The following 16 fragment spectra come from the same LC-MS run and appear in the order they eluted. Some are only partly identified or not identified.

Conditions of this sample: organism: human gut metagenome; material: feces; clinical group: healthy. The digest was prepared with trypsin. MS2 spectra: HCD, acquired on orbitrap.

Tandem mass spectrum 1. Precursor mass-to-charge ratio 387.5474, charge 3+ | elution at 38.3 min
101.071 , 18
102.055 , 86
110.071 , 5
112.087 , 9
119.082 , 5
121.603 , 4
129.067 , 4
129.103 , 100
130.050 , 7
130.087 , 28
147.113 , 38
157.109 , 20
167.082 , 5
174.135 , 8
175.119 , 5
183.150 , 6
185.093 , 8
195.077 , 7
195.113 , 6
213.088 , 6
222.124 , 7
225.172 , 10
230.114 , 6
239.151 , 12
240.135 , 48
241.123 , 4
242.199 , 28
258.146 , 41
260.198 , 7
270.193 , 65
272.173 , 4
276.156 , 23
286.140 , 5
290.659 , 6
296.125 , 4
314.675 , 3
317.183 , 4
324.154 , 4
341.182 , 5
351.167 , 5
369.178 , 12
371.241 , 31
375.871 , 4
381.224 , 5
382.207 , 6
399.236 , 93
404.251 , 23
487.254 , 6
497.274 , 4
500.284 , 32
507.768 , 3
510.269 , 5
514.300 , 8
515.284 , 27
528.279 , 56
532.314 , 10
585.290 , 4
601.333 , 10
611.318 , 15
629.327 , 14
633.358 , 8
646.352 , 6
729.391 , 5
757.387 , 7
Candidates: {"RIEETQKEK": "99%"}
Fragment ions:
ion	m/z
y1-H2O	129.103
b3	399.236
immonium E	102.055
b2	270.193
b4	528.279
y2-H2O	258.146
y1	147.113
a4	500.284
a3	371.241
y1-NH3	130.087
a2	242.199
y4-NH3	515.284
y2	276.156
y3	404.251
immonium Q	101.071
b5-H2O	611.318
b5	629.327
a5	601.333
y4	532.314
immonium R-NH3	112.087
y5	633.358
y4-H2O	514.300
b6	757.387
internal TQ	230.114
internal ETQK	487.254
b3-NH3	382.207
a6	729.391
b4-H2O	510.269
b3-H2O	381.224
y5(2+)	317.183
b8(2+)	507.768

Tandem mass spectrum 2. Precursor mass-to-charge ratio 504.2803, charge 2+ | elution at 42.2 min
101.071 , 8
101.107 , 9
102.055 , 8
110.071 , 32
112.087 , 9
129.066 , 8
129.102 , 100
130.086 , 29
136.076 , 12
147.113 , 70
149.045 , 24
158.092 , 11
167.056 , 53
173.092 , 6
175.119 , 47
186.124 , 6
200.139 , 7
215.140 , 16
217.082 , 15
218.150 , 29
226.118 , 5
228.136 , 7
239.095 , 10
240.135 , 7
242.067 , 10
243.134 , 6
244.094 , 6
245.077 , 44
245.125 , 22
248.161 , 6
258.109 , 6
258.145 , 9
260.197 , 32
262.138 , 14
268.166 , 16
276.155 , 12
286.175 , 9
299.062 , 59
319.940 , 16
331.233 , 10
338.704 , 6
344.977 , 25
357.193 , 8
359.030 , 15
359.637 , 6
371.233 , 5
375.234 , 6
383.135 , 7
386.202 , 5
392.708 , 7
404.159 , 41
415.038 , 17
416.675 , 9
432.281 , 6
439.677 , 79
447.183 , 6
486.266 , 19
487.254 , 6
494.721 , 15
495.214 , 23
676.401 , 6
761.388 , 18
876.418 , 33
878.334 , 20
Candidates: no reliable match

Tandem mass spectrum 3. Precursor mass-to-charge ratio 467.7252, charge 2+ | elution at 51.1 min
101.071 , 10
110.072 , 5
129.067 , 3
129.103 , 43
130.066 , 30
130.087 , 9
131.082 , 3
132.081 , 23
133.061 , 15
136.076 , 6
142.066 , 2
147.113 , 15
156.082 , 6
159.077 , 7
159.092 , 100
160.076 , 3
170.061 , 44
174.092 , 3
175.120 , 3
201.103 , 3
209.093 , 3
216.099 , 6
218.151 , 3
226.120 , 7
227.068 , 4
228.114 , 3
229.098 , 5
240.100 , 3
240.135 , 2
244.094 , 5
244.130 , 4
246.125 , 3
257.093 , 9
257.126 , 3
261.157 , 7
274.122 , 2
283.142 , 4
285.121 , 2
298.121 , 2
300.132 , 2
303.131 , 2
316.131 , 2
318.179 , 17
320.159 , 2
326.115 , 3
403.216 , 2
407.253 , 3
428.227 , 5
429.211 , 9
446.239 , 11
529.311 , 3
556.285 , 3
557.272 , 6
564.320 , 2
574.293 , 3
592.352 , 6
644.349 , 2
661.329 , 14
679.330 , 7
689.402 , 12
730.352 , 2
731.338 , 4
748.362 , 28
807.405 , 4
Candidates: {"WSSQQGNK": "99%"}
Fragment ions:
ion	m/z
immonium W	159.092
y1-H2O	129.103
y7	748.362
y3	318.179
y1	147.113
y6	661.329
y4	446.239
immonium Q	101.071
y1-NH3	130.087
y4-NH3	429.211
y2	261.157
y5-NH3	557.272
internal SQ	216.099
y4-H2O	428.227
y7-NH3	731.338
y2-NH3	244.130
a2	246.125
y5	574.293
internal QQ	257.126
internal QGN	300.132
y7-H2O	730.352
internal SSQ-H2O	285.121
internal SSQ	303.131
b2	274.122

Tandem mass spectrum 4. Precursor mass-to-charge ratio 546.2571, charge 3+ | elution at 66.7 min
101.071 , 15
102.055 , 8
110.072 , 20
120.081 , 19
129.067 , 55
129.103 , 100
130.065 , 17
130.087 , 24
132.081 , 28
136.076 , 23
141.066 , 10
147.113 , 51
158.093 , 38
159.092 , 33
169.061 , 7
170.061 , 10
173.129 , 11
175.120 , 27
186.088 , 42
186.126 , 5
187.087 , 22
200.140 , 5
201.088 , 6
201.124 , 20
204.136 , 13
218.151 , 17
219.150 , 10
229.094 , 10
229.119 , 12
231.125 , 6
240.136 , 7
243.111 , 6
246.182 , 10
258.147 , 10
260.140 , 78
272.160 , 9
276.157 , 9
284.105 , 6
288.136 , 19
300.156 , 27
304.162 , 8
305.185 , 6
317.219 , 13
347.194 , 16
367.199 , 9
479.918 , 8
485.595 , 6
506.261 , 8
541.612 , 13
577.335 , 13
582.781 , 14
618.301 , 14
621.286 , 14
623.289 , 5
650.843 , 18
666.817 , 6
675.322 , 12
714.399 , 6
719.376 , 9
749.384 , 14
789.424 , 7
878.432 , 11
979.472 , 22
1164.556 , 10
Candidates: {"TWNAGQTEKDNSSAK": "99%"}
Fragment ions:
ion	m/z
y1-H2O	129.103
a2	260.140
y1	147.113
immonium W	159.092
y1-NH3	130.087
y9	979.472
y2-NH3	201.124
b2	288.136
y2	218.151
immonium Q	101.071
y11(2+)	582.781
y7	749.384
y12(2+)	618.301
y6	621.286
y13(2+)	675.322
y8	878.432
y11	1164.556
immonium E	102.055
y5	506.261
y3	305.185
internal NAG	243.111
y13-NH3(2+)	666.817
b11(2+)	623.289
y2-H2O	200.140

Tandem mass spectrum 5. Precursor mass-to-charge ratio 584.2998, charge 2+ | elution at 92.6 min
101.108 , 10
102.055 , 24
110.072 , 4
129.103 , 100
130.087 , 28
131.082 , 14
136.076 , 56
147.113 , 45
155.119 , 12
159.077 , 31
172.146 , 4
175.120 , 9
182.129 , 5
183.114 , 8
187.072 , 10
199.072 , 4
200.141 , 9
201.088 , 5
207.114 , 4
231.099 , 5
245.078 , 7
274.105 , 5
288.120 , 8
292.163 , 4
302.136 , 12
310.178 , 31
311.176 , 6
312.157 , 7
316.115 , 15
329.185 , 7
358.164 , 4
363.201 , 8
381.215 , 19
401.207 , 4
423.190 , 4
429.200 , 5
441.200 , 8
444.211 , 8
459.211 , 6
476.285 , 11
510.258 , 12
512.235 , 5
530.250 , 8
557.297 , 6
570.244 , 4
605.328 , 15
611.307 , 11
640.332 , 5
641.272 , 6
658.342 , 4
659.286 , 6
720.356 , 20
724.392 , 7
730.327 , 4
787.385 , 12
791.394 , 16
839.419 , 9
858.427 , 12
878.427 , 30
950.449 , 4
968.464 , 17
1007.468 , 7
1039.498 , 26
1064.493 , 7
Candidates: {"TGELKEEAYK": "99%"}
Fragment ions:
ion	m/z
y1-H2O	129.103
immonium Y	136.076
y1	147.113
b2	159.077
y2	310.178
y1-NH3	130.087
immonium E	102.055
y3	381.215
a2	131.082
b8	858.427
b7	787.385
y4	510.258
immonium K	101.108
y3-H2O	363.201
b3	288.120
b6-H2O	640.332
b4	401.207
b6	658.342

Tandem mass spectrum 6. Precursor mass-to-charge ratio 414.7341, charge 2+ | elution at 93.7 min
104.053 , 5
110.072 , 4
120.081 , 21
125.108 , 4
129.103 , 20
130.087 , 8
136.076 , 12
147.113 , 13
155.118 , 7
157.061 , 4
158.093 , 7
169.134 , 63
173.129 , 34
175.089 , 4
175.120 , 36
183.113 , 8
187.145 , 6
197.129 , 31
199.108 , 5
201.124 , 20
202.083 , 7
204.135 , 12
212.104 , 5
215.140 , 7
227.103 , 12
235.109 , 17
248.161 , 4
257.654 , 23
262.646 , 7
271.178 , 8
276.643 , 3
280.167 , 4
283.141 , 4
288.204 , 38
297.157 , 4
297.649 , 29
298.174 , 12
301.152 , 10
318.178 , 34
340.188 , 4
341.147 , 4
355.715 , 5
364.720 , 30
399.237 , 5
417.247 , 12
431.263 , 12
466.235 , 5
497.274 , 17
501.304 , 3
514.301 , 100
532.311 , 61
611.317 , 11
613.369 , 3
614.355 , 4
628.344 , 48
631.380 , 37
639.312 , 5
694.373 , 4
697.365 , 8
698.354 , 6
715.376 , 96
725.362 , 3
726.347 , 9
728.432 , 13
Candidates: {"LSNPELR": "98%"}
Fragment ions:
ion	m/z
y4	514.301
y6	715.376
y5	628.344
y2	288.204
y1	175.120
a2	173.129
y4(2+)	257.654
b2	201.124
y4-NH3	497.274
internal PE	227.103
y3	417.247
y5-NH3	611.317
b2-H2O	183.113
y6-H2O	697.365
y2-NH3	271.178
internal SN	202.083
y1-NH3	158.093
y6-NH3	698.354
internal NP	212.104
y3-H2O	399.237
internal PE-CO	199.108
internal PEL	340.188
b3-H2O	297.157
internal NPE	341.147

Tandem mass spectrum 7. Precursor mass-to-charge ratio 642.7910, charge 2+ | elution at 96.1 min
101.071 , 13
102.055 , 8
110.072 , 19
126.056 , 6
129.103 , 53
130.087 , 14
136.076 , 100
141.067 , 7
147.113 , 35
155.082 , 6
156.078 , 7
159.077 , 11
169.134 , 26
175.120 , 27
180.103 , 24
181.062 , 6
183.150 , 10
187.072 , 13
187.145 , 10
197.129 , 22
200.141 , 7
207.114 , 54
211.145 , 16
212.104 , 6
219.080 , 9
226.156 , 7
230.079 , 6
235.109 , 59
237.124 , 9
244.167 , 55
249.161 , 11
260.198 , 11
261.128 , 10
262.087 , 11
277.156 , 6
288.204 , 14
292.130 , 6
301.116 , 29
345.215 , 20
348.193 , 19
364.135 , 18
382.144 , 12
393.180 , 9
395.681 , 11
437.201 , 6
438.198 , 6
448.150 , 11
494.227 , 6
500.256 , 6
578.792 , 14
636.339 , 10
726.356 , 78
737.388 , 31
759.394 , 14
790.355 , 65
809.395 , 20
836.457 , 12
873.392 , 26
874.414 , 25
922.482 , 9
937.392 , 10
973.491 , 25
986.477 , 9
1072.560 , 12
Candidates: {"AYIM(ox)PEM(ox)QNR": "90%"}
Fragment ions:
ion	m/z
immonium Y	136.076
y6-CH4SO	726.356
y6	790.355
b2	235.109
a2	207.114
y1	175.120
y7-CH4SO	873.392
b3	348.193
immonium Q	101.071
y6(2+)	395.681
y7	937.392
y8-CH4SO	986.477
immonium E	102.055

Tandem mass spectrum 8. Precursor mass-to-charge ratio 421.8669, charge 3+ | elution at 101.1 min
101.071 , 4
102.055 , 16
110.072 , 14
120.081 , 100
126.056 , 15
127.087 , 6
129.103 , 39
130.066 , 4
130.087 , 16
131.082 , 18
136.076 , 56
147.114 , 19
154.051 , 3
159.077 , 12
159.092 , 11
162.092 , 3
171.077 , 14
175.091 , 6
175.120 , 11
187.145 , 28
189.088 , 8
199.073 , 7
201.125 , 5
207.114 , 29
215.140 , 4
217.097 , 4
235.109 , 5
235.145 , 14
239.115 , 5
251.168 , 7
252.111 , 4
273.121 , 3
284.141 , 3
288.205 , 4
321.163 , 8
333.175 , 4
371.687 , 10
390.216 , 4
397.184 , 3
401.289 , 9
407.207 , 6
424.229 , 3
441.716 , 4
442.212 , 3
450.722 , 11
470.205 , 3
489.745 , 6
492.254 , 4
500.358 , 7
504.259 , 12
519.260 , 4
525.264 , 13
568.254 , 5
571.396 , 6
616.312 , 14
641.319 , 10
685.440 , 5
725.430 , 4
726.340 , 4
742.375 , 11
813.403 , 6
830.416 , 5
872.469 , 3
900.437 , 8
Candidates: {"ESFSATHNGWK": "99%"}
Fragment ions:
ion	m/z
immonium F	120.081
y1-H2O	129.103
internal SF-CO	207.114
y1	147.114
internal SA-CO	131.082
a1	102.055
y1-NH3	130.087
immonium H	110.072
internal SA	159.077
y4	504.259
y8(2+)	450.722
immonium W	159.092
y6(2+)	371.687
y5	641.319
y8	900.437
a2	189.088
y5(2+)	321.163
b2-H2O	199.073
y7(2+)	407.207
y7	813.403
internal SF	235.109
internal TH	239.115
y8-H2O(2+)	441.716
internal SF-H2O	217.097
internal HN	252.111
y3	390.216
y8-NH3(2+)	442.212
internal SATH	397.184

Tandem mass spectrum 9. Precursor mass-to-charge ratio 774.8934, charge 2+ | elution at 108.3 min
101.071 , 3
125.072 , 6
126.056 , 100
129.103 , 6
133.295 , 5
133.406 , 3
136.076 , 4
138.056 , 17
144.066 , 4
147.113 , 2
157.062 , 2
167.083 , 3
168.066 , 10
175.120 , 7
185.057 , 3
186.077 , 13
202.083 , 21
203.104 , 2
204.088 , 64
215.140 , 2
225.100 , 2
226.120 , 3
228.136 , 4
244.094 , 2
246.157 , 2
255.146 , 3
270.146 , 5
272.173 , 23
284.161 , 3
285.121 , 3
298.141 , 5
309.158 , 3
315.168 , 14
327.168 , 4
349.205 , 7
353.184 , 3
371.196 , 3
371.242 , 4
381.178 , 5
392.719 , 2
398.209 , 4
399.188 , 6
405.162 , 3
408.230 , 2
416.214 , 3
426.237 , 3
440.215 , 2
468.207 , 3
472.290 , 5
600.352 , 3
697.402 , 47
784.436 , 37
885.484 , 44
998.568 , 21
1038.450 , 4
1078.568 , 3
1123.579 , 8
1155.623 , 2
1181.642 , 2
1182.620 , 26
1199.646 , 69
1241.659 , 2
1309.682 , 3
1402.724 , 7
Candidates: unknown

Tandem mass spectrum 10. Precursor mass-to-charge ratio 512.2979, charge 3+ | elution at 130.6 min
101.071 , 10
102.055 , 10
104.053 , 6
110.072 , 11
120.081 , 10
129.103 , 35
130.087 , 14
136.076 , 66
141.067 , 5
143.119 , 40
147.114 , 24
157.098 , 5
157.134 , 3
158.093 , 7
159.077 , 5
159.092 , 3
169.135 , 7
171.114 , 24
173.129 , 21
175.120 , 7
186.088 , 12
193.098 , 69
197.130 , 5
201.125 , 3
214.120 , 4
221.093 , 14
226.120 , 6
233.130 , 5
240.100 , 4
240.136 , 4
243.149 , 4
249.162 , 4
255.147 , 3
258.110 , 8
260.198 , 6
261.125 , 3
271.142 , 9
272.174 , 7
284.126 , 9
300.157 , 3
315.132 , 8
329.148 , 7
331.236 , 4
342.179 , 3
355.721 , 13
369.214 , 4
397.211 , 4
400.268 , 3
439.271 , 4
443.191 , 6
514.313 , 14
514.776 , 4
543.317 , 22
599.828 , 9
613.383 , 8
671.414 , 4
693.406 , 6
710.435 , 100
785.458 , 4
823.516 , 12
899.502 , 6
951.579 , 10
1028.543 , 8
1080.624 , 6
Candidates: {"LGVNAEQIPVNKPR": "99%"}
Fragment ions:
ion	m/z
y6	710.435
a2	143.119
b2	171.114
y4	514.313
y6(2+)	355.721
y7	823.516
y8	951.579
immonium Q	101.071
immonium E	102.055
internal GVN	271.142
y5	613.383
internal NAE	315.132
y2	272.174
internal AEQ	329.148
y1	175.120
y1-NH3	158.093
y9	1080.624
internal NAEQ	443.191
y6-NH3	693.406
internal PVNK	439.271
y2-NH3	255.147
y3	400.268
internal GVNA	342.179

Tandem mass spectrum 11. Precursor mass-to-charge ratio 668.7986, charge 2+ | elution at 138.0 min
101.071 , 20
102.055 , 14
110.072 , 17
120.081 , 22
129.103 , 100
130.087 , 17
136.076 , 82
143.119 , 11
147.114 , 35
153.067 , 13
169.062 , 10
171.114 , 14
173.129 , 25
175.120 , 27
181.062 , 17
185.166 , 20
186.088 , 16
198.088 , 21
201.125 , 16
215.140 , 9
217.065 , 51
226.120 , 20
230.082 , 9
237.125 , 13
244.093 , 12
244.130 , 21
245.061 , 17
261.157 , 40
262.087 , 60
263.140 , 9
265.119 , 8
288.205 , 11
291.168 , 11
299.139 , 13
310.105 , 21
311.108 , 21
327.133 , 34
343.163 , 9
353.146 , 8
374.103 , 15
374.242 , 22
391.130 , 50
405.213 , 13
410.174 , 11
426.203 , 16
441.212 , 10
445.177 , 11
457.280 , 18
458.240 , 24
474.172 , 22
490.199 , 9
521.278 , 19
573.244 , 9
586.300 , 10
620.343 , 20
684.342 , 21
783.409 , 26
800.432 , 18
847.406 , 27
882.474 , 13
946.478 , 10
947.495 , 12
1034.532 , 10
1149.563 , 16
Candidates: {"M(ox)NEVYYM(ox)LNK": "99%"}
Fragment ions:
ion	m/z
y1-H2O	129.103
immonium Y	136.076
b2	262.087
b3	391.130
y2	261.157
y1	147.114
b3-CH4SO	327.133
y6	847.406
y6-CH4SO	783.409
y3	374.242
internal YYM(ox)	474.172
b2-CH4SO	198.088
y2-NH3	244.130
y5	684.342
y5-CH4SO	620.343
y4	521.278
y4-CH4SO	457.280
b2-NH3	245.061
y1-NH3	130.087
b4-CH4SO	426.203
b3-NH3	374.103
immonium E	102.055
y7-CH4SO	882.474
y7	946.478
b4	490.199
internal NEV	343.163
internal VYYM(ox)	573.244
Probable second peptide in the scan: GQDSFTIQPGER (2+, m/z 667.82): y1 175.120, b2 186.088, y4 458.240, y5 586.300, y7 800.432, y8 947.495, y9 1034.532, y10 1149.563

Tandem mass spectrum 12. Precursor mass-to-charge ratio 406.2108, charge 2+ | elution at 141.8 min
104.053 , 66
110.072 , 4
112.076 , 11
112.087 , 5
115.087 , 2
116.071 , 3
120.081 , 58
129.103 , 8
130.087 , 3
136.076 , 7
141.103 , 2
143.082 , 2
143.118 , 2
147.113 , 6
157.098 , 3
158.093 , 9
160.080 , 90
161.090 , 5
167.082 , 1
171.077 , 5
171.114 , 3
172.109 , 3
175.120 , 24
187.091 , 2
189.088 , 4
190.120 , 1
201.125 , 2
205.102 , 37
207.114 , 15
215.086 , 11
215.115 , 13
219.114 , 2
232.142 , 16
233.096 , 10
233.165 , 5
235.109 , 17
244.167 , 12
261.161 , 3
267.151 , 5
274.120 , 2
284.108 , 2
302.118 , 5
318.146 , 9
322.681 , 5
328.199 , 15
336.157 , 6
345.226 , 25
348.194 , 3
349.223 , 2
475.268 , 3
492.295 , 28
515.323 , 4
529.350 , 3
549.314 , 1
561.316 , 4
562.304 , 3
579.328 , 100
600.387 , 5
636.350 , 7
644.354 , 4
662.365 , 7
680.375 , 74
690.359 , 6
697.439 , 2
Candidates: unassigned

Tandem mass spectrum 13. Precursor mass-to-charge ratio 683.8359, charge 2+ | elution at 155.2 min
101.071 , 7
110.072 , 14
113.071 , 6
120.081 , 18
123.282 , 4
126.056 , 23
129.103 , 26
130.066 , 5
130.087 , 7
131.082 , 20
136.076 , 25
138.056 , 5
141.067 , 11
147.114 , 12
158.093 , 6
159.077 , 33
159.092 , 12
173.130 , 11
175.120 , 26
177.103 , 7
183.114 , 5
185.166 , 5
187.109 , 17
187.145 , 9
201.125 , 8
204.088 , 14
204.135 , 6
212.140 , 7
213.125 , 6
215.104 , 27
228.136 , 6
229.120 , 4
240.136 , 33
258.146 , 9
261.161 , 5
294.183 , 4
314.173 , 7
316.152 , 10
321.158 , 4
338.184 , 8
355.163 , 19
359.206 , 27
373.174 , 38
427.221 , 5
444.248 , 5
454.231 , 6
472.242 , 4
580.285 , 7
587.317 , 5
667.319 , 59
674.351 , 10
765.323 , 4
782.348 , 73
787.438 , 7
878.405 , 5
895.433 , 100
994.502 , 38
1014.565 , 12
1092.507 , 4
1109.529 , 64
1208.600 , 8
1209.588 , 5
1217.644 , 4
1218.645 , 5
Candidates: {"GTVDVLDSNQYR": "99%"}
Fragment ions:
ion	m/z
y7	895.433
y6	782.348
y9	1109.529
y5	667.319
y8	994.502
b4	373.174
b3-H2O	240.136
b2	159.077
internal VD	215.104
y1	175.120
immonium Y	136.076
a2	131.082
b4-H2O	355.163
internal VD-CO	187.109
internal TV-CO	173.130
b2-H2O	141.067
internal TVD	316.152
b3	258.146
y10	1208.600
internal TV	201.125
y2	338.184
immonium Q	101.071
internal VDV	314.173
y4	580.285
b5-H2O	454.231
y1-NH3	158.093
a5	444.248
y7-NH3	878.405
internal TV-H2O	183.114
b5	472.242
y2-NH3	321.158
y9-NH3	1092.507
internal LD	229.120
y6-NH3	765.323

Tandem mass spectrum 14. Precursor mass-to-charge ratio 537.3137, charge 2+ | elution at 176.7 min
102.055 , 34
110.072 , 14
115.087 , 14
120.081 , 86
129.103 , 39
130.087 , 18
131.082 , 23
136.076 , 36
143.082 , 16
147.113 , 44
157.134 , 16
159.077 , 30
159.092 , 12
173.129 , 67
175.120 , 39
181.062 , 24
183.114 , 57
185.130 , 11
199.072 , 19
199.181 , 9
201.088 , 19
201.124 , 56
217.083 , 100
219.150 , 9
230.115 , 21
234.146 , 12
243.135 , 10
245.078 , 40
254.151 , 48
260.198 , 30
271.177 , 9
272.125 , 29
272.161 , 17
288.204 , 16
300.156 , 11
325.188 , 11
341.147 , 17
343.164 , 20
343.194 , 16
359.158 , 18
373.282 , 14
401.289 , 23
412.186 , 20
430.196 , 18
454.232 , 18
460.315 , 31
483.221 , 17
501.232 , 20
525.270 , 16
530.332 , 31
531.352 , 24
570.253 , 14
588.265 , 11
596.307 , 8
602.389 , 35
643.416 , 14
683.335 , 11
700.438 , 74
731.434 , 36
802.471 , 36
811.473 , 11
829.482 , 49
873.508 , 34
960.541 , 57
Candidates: {"ISAAEAASLIK": "99%"}
Fragment ions:
ion	m/z
a2	173.129
b2-H2O	183.114
y10	960.541
b2	201.124
b3-H2O	254.151
y1	147.113
y1-H2O	129.103
y8	802.471
y7	731.434
y6	602.389
y9	873.508
immonium E	102.055
y4	460.315
y2	260.198
internal AAE	272.125
y5	531.352
internal SAA	230.115
internal AAEA	343.164
y1-NH3	130.087
internal SAAE	359.158
b5-H2O	454.232
b3	272.161
b6-H2O	525.270
y3	373.282
b8-H2O	683.335
b4-H2O	325.188
b7-H2O	596.307

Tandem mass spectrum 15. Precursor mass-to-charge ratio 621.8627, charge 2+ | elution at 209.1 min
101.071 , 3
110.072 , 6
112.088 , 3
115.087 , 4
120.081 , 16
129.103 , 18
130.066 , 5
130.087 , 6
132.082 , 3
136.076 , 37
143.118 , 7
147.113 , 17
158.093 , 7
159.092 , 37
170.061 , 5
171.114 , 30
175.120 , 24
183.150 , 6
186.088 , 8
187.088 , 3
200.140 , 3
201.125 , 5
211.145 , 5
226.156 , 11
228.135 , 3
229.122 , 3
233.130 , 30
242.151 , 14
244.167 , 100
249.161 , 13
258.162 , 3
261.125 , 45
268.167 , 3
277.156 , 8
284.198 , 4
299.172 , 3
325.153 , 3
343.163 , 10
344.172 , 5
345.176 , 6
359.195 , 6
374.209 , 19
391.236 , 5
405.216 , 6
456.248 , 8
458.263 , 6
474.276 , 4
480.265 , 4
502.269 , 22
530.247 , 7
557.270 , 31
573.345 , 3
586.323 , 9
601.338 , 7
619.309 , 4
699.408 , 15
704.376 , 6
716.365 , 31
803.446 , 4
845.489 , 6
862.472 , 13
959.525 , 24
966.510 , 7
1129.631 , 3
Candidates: {"IGLPYIQVDPK": "99%"}
Fragment ions:
ion	m/z
y2	244.167
immonium Y	136.076
internal PYIQVD	716.365
b2	171.114
y8	959.525
internal PYIQ	502.269
internal LPY	374.209
y1-H2O	129.103
y1	147.113
y6	699.408
y7	862.472
y2-H2O	226.156
internal QVD	343.163
y5	586.323
internal IQVD	456.248
internal PYIQV	601.338
a2	143.118
y1-NH3	130.087
y4	458.263
y3	359.195
internal YIQ	405.216
y8(2+)	480.265
b3	284.198
immonium Q	101.071
y10	1129.631
internal GLP	268.167

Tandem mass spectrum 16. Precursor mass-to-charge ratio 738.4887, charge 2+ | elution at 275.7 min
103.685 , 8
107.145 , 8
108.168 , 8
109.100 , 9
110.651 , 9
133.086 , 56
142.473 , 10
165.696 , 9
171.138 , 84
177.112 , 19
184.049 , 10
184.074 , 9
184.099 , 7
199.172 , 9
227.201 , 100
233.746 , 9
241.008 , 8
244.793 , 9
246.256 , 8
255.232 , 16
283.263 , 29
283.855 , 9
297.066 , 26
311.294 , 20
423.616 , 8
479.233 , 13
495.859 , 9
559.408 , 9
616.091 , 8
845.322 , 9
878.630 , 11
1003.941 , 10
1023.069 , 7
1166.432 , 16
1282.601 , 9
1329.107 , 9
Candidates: unassigned